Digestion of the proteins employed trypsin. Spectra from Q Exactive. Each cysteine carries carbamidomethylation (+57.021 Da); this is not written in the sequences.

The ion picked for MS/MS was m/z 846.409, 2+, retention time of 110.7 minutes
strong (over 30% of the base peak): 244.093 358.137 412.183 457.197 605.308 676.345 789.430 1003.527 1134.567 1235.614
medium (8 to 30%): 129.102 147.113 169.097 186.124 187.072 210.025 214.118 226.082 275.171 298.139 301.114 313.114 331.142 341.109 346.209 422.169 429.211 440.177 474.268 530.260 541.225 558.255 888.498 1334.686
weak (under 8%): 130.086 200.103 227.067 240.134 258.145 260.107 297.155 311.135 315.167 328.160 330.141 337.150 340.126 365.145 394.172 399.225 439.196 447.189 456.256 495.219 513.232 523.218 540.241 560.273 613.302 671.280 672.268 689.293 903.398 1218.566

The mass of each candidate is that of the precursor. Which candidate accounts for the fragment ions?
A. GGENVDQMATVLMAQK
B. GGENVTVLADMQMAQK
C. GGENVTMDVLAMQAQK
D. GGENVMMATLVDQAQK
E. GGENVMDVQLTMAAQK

Best fit: C
Matching b and y ions: 8 for A, 11 for B, 16 for C, 10 for D and 8 for E.

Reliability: very strong
Fragment assignments: 1235.614 = y11, 1134.567 = y10, 1003.527 = y9, 676.345 = y6, 789.430 = y7, 605.308 = y5, 358.137 = b4, 244.093 = b3, 346.209 = y3, 440.177 = b5-NH3, 474.268 = y4, 888.498 = y8, 186.124 = internal-NV-CO, 214.118 = internal-NV, 541.225 = b6-NH3, 226.082 = b3-H2O, 558.255 = b6, 275.171 = y2, 187.072 = internal-GE, 1334.686 = y12, 129.102 = y1-H2O, 341.109 = b4-NH3, 147.113 = y1, 331.142 = internal-AMQ, 530.260 = a6, 301.114 = internal-GEN, 540.241 = b6-H2O, 258.145 = y2-NH3, 200.103 = internal-QA, 260.107 = internal-MQ, 130.086 = y1-NH3, 315.167 = internal-NVT, 297.155 = internal-NVT-H2O, 447.189 = internal-VTMD, 328.160 = internal-QAQ, 672.268 = b7-NH3, 340.126 = b4-H2O, 439.196 = b5-H2O, 399.225 = internal-DVLA, 689.293 = b7, 671.280 = b7-H2O, 330.141 = a4, 456.256 = y4-H2O